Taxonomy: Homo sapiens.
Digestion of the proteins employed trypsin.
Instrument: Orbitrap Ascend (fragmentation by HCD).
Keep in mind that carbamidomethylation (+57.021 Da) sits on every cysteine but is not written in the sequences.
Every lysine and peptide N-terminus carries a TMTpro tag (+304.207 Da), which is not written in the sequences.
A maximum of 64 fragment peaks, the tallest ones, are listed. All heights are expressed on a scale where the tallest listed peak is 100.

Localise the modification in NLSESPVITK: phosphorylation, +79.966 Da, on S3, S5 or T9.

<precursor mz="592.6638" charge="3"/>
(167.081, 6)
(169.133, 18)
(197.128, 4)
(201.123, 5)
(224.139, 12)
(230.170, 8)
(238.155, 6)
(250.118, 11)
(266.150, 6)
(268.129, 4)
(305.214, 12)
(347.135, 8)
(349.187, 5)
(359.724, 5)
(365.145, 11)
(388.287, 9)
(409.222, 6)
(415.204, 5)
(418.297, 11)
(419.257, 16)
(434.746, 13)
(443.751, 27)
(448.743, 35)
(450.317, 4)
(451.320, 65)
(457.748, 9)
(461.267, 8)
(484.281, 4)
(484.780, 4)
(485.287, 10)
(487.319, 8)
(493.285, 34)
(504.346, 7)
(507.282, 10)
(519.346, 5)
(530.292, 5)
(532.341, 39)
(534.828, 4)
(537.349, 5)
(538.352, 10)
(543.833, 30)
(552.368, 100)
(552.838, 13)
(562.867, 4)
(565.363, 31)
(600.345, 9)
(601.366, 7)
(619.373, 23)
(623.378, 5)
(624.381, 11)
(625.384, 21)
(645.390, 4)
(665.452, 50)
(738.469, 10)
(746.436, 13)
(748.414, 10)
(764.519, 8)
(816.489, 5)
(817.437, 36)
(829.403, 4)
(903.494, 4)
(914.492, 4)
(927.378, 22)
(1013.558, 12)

The site turns out to be S5: NLSES[Phospho]PVITK. Evidence: b_3 at 619.373 and b_4 at 748.414. Fits S5. Does not fit S3. On the basis of y_2 at 552.368, y_3 at 665.452 and y_4 at 764.519, the site that fits is S5, not T9.

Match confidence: 99%
Fragment matches:
- y_1, 451.320
- y_2, 552.368
- y_3, 665.452
- y_4, 764.519
- b_1, 419.257
- b_2, 532.341
- b_3, 619.373
- b_4, 748.414
- b_3-H2O, 601.366
- b_5-H3PO4, 817.437
- b_6-H3PO4, 914.492
- b_7-H3PO4, 1013.558
- a_2, 504.346
- PV-CO internal, 169.133
- PV internal, 197.128
- LS internal, 201.123
- cleaved tag, 305.214